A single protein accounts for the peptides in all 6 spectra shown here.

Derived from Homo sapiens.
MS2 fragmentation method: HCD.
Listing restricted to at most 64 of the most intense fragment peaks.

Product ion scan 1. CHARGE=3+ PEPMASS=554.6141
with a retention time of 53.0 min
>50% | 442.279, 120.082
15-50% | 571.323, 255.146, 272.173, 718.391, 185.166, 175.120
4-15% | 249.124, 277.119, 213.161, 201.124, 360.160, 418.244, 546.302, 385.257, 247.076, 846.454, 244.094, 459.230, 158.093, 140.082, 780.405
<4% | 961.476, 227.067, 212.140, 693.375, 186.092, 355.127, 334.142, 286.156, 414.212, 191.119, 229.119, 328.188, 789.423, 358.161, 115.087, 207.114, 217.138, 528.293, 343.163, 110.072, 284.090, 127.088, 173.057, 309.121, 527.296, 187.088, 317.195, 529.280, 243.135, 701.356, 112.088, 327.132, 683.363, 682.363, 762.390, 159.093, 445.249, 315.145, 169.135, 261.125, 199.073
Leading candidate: VLMDIEDGAFEGLPR
Confidence: secure, 99%
Fragment annotation:
| m/z | ion |
|---|---|
| 442.28 | y4 |
| 120.08 | immonium F |
| 571.32 | y5 |
| 255.15 | y2-NH3 |
| 272.17 | y2 |
| 718.39 | y6 |
| 185.17 | a2 |
| 175.12 | y1 |
| 249.12 | internal-FE-CO |
| 277.12 | internal-FE |
| 213.16 | b2 |
| 201.12 | internal-DI-CO |
| 360.16 | internal-LMD |
| 385.26 | y3 |
| 247.08 | internal-MD |
| 846.45 | y8 |
| 244.09 | internal-DGA |
| 459.23 | b4 |
| 158.09 | y1-NH3 |
| 961.48 | y9 |
| 334.14 | internal-FEG |
| 229.12 | internal-DI |
| 789.42 | y7 |
| 358.16 | internal-DIE |
| 173.06 | internal-DG |
| 243.14 | internal-IE |
| 701.36 | b6 |
| 112.09 | immonium R-NH3 |

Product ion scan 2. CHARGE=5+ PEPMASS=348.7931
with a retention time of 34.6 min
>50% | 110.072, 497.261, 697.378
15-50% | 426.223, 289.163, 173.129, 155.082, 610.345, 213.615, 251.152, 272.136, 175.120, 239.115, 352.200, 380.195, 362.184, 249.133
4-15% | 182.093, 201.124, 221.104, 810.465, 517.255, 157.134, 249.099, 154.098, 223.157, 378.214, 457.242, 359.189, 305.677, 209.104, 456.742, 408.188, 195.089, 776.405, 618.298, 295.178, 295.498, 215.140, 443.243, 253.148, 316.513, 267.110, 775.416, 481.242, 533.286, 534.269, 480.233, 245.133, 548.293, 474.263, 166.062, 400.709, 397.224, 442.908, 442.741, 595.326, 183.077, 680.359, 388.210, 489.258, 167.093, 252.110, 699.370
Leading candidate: QALTHLEHLSLAHNR
Confidence: secure, 99%
Fragment annotation:
| m/z | ion |
|---|---|
| 110.07 | immonium H |
| 497.26 | y4 |
| 697.38 | y6 |
| 426.22 | y3 |
| 289.16 | y2 |
| 173.13 | internal-LS-CO |
| 610.35 | y5 |
| 213.62 | y3(2+) |
| 251.15 | internal-HL |
| 272.14 | y2-NH3 |
| 175.12 | y1 |
| 239.12 | internal-TH |
| 352.20 | internal-LTH |
| 380.20 | internal-HLE |
| 362.18 | internal-HLE-H2O |
| 249.13 | y4(2+) |
| 182.09 | b2-H2O |
| 201.12 | internal-LS |
| 221.10 | internal-TH-H2O |
| 810.47 | y7 |
| 517.26 | internal-HLEH |
| 249.10 | internal-EH-H2O |
| 223.16 | internal-HL-CO |
| 457.24 | b8-H2O(2+)+i |
| 305.68 | y5(2+) |
| 209.10 | internal-AH |
| 456.74 | b8-H2O(2+) |
| 776.41 | b7-NH3 |
| 295.18 | b3-H2O |
| 215.14 | internal-LT |
| 443.24 | y11(3+)+i |
| 316.51 | y8(3+) |
| 267.11 | internal-EH |
| 775.42 | b7-H2O |
| 481.24 | internal-THLE |
| 533.29 | b5-H2O |
| 534.27 | b5-NH3 |
| 480.23 | y4-NH3 |
| 474.26 | y8(2+) |
| 397.22 | y10(3+) |
| 442.91 | y11(3+) |
| 595.33 | y10(2+) |
| 183.08 | b2-NH3 |
| 388.21 | b7-H2O(2+) |
| 252.11 | internal-HN |

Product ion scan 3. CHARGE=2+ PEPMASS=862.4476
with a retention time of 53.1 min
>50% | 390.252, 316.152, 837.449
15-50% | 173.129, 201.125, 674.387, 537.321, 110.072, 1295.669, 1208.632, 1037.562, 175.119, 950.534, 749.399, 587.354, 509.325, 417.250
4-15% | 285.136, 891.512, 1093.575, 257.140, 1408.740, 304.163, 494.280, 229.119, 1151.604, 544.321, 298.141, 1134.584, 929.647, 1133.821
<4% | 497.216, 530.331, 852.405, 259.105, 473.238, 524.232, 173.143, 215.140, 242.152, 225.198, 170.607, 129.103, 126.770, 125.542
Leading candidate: SLDLSGNSLYSGLLER
Confidence: secure, 99%
Fragment annotation:
| m/z | ion |
|---|---|
| 316.15 | b3 |
| 837.45 | y7 |
| 173.13 | a2 |
| 201.13 | b2 |
| 674.39 | y6 |
| 1295.67 | y12 |
| 1208.63 | y11 |
| 1037.56 | y9 |
| 175.12 | y1 |
| 950.53 | y8 |
| 587.35 | y5 |
| 417.25 | y3 |
| 1408.74 | y13 |
| 304.16 | y2 |
| 229.12 | internal-LD |
| 1151.60 | y10 |
| 298.14 | b3-H2O |
| 1134.58 | y10-NH3 |
| 530.33 | y4 |
| 259.11 | internal-SGN |

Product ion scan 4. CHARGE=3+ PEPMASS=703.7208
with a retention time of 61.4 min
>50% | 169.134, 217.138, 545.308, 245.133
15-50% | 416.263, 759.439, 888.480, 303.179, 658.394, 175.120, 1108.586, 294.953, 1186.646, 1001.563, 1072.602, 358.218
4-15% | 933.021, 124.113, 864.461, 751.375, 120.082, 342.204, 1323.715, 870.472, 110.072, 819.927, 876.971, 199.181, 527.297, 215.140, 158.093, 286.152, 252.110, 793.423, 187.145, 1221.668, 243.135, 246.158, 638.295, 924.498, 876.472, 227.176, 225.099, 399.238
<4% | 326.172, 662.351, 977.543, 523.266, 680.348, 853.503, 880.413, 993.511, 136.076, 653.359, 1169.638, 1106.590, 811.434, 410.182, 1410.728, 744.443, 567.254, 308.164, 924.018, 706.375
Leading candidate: LMLLDLSHNALETLELGAR
Confidence: secure, 99%
Fragment annotation:
| m/z | ion |
|---|---|
| 217.14 | a2 |
| 545.31 | y5 |
| 245.13 | b2 |
| 416.26 | y4 |
| 759.44 | y7 |
| 888.48 | y8 |
| 303.18 | y3 |
| 658.39 | y6 |
| 175.12 | y1 |
| 1108.59 | b10 |
| 1186.65 | y11 |
| 1001.56 | y9 |
| 1072.60 | y10 |
| 358.22 | b3 |
| 933.02 | y17(2+) |
| 342.20 | internal-LLD |
| 1323.72 | y12 |
| 870.47 | y8-H2O |
| 110.07 | immonium H |
| 819.93 | y15(2+) |
| 876.97 | y16(2+)+i |
| 199.18 | internal-LL-CO |
| 527.30 | y5-H2O |
| 215.14 | internal-TL |
| 158.09 | y1-NH3 |
| 286.15 | y3-NH3 |
| 252.11 | internal-HN |
| 187.15 | internal-TL-CO |
| 1221.67 | b11 |
| 243.14 | internal-LE |
| 246.16 | y2 |
| 924.50 | y17-NH3(2+) |
| 876.47 | y16(2+) |
| 227.18 | internal-LL |
| 225.10 | internal-SH |
| 399.24 | y4-NH3 |
| 662.35 | y12(2+) |
| 653.36 | y12-H2O(2+) |
| 1169.64 | y11-NH3 |
| 410.18 | internal-SHNA |
| 1410.73 | y13 |
| 924.02 | y17-H2O(2+) |

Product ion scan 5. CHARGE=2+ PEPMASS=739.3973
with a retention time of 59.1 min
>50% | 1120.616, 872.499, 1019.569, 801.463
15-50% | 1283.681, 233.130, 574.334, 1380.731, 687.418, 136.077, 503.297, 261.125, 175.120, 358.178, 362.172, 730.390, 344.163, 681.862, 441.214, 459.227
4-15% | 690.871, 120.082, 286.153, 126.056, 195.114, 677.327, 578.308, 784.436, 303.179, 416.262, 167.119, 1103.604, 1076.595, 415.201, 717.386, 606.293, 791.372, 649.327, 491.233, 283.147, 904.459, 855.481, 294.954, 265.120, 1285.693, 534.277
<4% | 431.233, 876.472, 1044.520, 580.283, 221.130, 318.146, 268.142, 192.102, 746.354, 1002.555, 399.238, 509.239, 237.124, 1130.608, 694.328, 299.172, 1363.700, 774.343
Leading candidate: PPYTFANLASLQR
Confidence: secure, 99%
Fragment annotation:
| m/z | ion |
|---|---|
| 1120.62 | y10 |
| 872.50 | y8 |
| 1019.57 | y9 |
| 801.46 | y7 |
| 1283.68 | y11 |
| 233.13 | internal-PY-CO |
| 574.33 | y5 |
| 1380.73 | y12 |
| 687.42 | y6 |
| 136.08 | immonium Y |
| 503.30 | y4 |
| 261.13 | internal-PY |
| 175.12 | y1 |
| 358.18 | b3 |
| 362.17 | internal-PYT |
| 730.39 | parent-H2O(2+) |
| 344.16 | internal-PYT-H2O |
| 681.86 | y12-H2O(2+) |
| 441.21 | b4-H2O |
| 459.23 | b4 |
| 690.87 | y12(2+) |
| 120.08 | immonium F |
| 286.15 | y2-NH3 |
| 195.11 | b2 |
| 677.33 | b6 |
| 784.44 | y7-NH3 |
| 303.18 | y2 |
| 416.26 | y3 |
| 167.12 | a2 |
| 606.29 | b5 |
| 791.37 | b7 |
| 904.46 | b8 |
| 855.48 | y8-NH3 |
| 265.12 | internal-YT |
| 431.23 | a4 |
| 1044.52 | b10-H2O |
| 580.28 | internal-PYTFA |
| 399.24 | y3-NH3 |
| 509.24 | internal-PYTF |
| 237.12 | internal-YT-CO |
| 299.17 | internal-ANL |
| 1363.70 | y12-NH3 |
| 774.34 | b7-NH3 |

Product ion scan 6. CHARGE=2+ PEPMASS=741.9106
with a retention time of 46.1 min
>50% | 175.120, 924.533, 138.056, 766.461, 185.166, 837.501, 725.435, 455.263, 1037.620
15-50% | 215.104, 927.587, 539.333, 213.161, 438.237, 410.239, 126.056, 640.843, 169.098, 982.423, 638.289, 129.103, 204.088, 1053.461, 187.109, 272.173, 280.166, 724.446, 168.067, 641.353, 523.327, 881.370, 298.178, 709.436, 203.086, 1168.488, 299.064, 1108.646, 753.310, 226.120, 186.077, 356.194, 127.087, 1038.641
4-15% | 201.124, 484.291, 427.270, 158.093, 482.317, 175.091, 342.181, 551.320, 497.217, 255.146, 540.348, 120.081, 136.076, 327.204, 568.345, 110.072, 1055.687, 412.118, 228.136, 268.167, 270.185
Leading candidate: AMATALSAGGLGPLPR
Confidence: secure, 99%
Fragment annotation:
| m/z | ion |
|---|---|
| 175.12 | y1 |
| 924.53 | y10 |
| 766.46 | y8 |
| 837.50 | y9 |
| 1037.62 | y11 |
| 539.33 | y5 |
| 272.17 | y2 |
| 709.44 | y7 |
| 203.09 | b2 |
| 1108.65 | y12 |
| 158.09 | y1-NH3 |
| 482.32 | y4 |
| 175.09 | a2 |
| 255.15 | y2-NH3 |
| 228.14 | internal-GGL |
| 268.17 | internal-LGP |

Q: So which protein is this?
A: Transforming growth factor beta activator LRRC32 (LRRC32, Q14392).

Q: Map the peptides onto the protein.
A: QALTHLEHLSLAHNR (94-108), AMATALSAGGLGPLPR (110-125), SLDLSGNSLYSGLLER (128-143), VLMDIEDGAFEGLPR (184-198), LMLLDLSHNALETLELGAR (365-383), PPYTFANLASLQR (402-414).

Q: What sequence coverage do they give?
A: 14%, that is 94 of 662 residues.